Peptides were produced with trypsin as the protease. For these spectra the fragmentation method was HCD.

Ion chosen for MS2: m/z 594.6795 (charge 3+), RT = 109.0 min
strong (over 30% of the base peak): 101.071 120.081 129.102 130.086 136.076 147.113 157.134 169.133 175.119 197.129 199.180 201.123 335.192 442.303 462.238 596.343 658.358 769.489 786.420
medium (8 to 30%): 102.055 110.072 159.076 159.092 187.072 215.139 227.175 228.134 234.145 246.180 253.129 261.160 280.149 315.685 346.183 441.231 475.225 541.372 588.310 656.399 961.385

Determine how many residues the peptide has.
Residues: 16.

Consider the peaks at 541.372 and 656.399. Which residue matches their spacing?
The step is 115.027; aspartate (D) has residue mass 115.027 and matches it.

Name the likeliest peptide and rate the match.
{"KSM[Oxidation]VPVQVQLDVPVVK": "99%"}

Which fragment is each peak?
129.10: y1-H2O, 442.30: y4, 147.11: y1, 101.07: immonium Q, 658.36: b6, 462.24: b4, 786.42: b7, 130.09: y1-NH3, 769.49: y7, 656.40: y6, 541.37: y5, 246.18: y2, 280.15: b5²⁺